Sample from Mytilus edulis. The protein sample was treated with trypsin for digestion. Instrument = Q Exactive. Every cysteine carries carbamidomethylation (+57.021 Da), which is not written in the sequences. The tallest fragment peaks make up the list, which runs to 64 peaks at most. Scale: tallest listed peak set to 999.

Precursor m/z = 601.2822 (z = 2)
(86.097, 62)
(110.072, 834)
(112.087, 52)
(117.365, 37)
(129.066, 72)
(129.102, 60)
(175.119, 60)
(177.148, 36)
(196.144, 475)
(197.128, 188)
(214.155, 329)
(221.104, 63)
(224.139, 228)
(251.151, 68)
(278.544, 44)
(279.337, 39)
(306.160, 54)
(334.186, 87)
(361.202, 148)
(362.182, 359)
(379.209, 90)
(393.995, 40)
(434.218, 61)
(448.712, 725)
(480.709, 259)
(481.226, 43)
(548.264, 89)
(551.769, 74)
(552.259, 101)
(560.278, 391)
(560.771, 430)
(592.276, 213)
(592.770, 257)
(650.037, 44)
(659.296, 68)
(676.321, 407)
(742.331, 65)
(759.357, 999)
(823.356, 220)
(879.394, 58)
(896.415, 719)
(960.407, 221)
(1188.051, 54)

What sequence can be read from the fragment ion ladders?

Precursor at m/z 601.2822 and 2+, hence neutral mass 1200.550 Da.

Stepping through the y ions from the C-terminus, beginning from water plus a proton (19.018):
y1 175.119: +156.101 = R
y2 306.160: +131.041 = M
y3 434.218: +128.058 = Q
y4 548.264: +114.046 = N
y5 676.321: +128.057 = Q
y6 823.356: +147.035 = M(+15.99)
y7 960.407: +137.051 = H
Delta (MH+ - last y): 241.15 = tentatively L/I + Q, order unknown

Start at 1.007 (a proton) and follow the b series from the N-terminus:
b 379.209: +378.202 = a stretch that the mass alone does not identify
b 896.415: +517.206 = a stretch that the mass alone does not identify
Last b -> MH+ - H2O (whole peptide): 287.13 = tentatively M + R, or T + W, order unknown

These steps get as far as [241.15 Da]HM(ox)QNQMR, leaving the gaps open.

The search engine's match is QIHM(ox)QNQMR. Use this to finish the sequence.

241.15: QI, 241.143 by calculation
Total: 1200.549 Da calculated, 1200.550 Da from the precursor.

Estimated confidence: near certain
What each peak is: y(6)-CH4SO (759.357), Imm-H (110.072), b(7)++ (448.712), b(7) (896.415), y(5) (676.321), b(3)-NH3 (362.182), a(2) (214.155), y(7)++ (480.709), p-NH3++ (592.770), b(2)-H2O (224.139), y(7) (960.407), y(6) (823.356), p-H2O++ (592.276), b(3)-H2O (361.202), b(3) (379.209), y(4) (548.264), internal IH (251.151), y(5)-NH3 (659.296), Imm-L/I (86.097), y(3) (434.218), y(1) (175.119), y(2) (306.160), Imm-R-NH3 (112.087)